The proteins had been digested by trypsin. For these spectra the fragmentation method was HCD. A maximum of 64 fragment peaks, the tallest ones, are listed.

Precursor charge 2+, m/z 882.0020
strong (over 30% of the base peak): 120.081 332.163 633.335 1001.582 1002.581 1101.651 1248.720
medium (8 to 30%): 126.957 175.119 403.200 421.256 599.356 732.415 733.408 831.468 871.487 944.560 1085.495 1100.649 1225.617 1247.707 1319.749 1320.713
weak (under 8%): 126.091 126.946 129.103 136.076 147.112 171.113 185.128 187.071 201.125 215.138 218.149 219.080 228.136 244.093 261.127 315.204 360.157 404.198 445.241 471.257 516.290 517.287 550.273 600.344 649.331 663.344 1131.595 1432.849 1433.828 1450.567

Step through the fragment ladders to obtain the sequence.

Taking the precursor at m/z 882.0020 with its charge of 2+, we get a neutral mass of 1761.989 Da.

y ions read from the C-terminal end; the starting point is water plus a proton (19.018):
y1 175.119: +156.101 = R
y3 421.256: +246.137 = a gap (could be F + V, in either order)
y5 633.335: +212.079 = a gap (could be D + P, in either order)
y6 732.415: +99.080 = V
y7 831.468: +99.053 = V
y8 944.560: +113.092 = L/I
y9 1001.582: +57.022 = G
y10 1100.649: +99.067 = V
y11 1247.707: +147.058 = F
Delta mass, final y ion to intact peptide (MH+): 515.29 = an open gap

From a start of one proton (1.007), the b ions read from the N-terminal end:
b2 185.128: +184.121 = a gap (could be A + L/I, in either order)
b3 332.163: +147.035 = M(+15.99)
b4 445.241: +113.078 = L/I
b5 516.290: +71.049 = A
b6 663.344: +147.054 = F

From these steps alone: [184.121]M(ox)LAFVGLVV[212.079][246.137]R. Any L could be I.

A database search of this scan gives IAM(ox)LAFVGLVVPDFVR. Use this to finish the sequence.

184.121 Da is IA, whose residues add up to 184.121.
212.079 Da is PD, whose residues add up to 212.080.
246.137 Da is FV, whose residues add up to 246.137.
Total: 1761.985 Da calculated, 1761.989 Da from the precursor.

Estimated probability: 99%
What each peak is:
mz,ion
120.08,F immonium
171.11,internal-GL
175.12,y1
185.13,b2
219.08,internal-AM(ox)
261.13,internal-M(ox)L
332.16,b3
360.16,internal-PDF
403.20,internal-AM(ox)LA
421.26,y3
445.24,b4
516.29,b5
599.36,b6-CH4SO
633.34,y5
663.34,b6
732.42,y6
831.47,y7
944.56,y8
1001.58,y9
1100.65,y10
1247.71,y11